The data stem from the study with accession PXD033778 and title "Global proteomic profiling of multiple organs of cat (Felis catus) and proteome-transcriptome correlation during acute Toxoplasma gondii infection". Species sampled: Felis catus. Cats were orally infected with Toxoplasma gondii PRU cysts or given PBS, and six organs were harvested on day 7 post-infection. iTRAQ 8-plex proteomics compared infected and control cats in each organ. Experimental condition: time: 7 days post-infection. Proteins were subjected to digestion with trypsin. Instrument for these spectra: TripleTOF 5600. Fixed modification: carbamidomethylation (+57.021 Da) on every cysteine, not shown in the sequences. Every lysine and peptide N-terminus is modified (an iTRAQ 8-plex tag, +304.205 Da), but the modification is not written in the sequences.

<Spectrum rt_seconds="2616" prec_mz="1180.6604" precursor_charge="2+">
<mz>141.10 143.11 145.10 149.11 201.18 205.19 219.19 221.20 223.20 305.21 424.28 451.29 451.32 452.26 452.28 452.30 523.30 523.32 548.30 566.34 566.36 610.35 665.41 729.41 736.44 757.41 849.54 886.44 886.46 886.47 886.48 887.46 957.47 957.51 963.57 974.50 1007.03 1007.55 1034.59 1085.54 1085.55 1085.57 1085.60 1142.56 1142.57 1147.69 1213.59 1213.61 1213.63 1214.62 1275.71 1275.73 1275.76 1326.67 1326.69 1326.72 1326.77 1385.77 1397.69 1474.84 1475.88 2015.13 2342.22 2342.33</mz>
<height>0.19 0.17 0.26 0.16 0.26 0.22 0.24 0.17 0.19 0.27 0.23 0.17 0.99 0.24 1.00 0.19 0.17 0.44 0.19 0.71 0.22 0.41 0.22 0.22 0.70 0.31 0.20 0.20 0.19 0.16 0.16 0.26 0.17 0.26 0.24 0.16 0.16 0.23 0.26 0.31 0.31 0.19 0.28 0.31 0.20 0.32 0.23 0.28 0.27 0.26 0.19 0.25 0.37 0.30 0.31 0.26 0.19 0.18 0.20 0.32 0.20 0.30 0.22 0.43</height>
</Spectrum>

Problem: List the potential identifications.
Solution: FASFEAQGALANIAVDK
Chance of being right: 99%

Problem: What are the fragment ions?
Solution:
y1+ 451.32
y2+ 566.34
y3+ 665.41
y4+ 736.44
y5+ 849.54
y6+ 963.57
y8+ 1147.69
y10+ 1275.76
y12+ 1474.84
b1+ 452.28
b2+ 523.32
b3+ 610.35
b4+ 757.41
b5+ 886.46
b7+ 1085.55
b8+ 1142.57
b9+ 1213.61
b10+ 1326.69
y12-NH3++ 729.41
a1+ 424.28
tag ion 305.21
b9+ M+1 1214.62

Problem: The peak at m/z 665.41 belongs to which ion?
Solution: m/z 665.41 is y3+: the last 3 residues (VDK), charge 1+.

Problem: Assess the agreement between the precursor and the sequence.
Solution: The calculated value is m/z 1180.6571, and the resulting error is +2.8 ppm.

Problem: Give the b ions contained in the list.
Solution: b1, b2, b3, b4, b5, b7, b8, b9 and b10.

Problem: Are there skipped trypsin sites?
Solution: None were missed.